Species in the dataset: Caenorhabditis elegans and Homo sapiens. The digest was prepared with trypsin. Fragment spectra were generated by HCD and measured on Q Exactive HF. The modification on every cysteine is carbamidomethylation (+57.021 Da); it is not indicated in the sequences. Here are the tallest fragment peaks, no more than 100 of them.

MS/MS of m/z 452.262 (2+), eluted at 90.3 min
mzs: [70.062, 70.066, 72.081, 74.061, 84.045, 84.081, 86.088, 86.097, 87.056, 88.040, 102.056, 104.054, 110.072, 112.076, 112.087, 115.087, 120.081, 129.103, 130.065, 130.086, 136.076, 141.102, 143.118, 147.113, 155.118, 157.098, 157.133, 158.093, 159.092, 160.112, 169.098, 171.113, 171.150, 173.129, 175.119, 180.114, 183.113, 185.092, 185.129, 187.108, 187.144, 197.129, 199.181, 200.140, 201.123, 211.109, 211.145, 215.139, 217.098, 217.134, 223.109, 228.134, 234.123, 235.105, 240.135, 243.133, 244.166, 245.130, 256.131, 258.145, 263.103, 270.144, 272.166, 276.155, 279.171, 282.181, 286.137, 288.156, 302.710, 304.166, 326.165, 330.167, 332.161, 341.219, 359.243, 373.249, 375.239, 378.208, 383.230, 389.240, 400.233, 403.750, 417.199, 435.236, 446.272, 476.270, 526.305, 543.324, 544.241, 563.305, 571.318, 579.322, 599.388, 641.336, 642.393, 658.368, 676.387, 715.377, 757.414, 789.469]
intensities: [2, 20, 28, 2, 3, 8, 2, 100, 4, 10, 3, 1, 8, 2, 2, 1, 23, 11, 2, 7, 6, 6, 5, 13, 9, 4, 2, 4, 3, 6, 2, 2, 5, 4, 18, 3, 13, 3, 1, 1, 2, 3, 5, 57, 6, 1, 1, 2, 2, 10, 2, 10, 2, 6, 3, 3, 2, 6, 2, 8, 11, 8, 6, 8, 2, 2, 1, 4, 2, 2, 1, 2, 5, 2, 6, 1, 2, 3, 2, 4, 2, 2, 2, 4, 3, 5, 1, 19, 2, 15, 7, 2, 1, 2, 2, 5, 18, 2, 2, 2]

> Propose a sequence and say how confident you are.
NLLSSLEK [0.99]

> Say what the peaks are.
84.045  imm E-H2O
84.081  imm K-NH3
86.097  imm L/I
87.056  a_1
102.056  imm E
129.103  y_1-H2O
130.086  y_1-NH3
147.113  y_1
173.129  LS-CO internal
183.113  LS-H2O internal
200.140  a_2
201.123  LS internal
211.109  b_2-NH3
215.139  LE-CO internal
228.134  b_2
243.133  LE internal
258.145  y_2-H2O
270.144  LSS-H2O internal
276.155  y_2
288.156  LSS internal
330.167  SLE internal
341.219  b_3
389.240  y_3
417.199  SSLE internal
476.270  y_4
563.305  y_5
676.387  y_6
757.414  b_7
789.469  y_7

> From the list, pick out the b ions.
b2, b3 and b7.

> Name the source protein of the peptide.
IBR domain-containing protein (CELE_F14F9.4, Q9GUC8, Caenorhabditis elegans), residues 877 to 884; it is shared, with other genes numbering 1.